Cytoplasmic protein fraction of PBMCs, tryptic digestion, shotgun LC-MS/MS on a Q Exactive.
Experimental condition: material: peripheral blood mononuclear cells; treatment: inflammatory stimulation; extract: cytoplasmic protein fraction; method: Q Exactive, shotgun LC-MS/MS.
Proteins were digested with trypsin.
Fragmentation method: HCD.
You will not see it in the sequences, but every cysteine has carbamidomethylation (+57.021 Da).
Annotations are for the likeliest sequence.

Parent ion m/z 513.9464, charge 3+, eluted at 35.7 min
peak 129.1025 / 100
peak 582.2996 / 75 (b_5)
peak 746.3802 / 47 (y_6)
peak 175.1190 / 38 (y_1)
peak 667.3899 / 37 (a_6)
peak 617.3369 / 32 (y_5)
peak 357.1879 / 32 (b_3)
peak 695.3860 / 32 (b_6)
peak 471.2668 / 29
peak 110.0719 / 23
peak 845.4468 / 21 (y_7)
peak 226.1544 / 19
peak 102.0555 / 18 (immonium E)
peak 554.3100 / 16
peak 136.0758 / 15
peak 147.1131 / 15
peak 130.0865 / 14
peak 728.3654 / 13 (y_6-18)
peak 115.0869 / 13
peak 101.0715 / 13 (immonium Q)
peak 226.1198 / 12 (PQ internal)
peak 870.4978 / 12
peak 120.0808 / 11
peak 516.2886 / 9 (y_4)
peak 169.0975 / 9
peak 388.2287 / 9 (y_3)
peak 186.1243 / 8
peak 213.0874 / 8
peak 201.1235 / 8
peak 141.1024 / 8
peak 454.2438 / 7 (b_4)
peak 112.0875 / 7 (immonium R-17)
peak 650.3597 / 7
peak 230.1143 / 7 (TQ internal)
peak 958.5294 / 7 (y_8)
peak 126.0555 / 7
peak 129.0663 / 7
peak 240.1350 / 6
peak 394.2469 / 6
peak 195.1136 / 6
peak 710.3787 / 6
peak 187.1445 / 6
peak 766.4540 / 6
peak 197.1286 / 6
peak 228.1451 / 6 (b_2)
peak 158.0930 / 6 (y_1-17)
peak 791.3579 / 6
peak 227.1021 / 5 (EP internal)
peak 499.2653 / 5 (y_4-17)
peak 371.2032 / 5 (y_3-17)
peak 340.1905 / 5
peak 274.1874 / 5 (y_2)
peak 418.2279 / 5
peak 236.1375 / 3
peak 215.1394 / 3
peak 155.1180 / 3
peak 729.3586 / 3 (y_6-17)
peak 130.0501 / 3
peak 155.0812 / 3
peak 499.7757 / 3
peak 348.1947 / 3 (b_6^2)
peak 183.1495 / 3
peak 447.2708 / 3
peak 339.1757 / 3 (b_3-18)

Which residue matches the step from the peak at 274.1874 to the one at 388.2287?
The match is asparagine (N): gap 114.0413, residue mass 114.0429.

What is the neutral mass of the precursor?
Neutral mass = 3 × (m/z − 1.00728) = 1538.817 Da.

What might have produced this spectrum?
RAEPQLVETQNVR
Chance of being right: 99%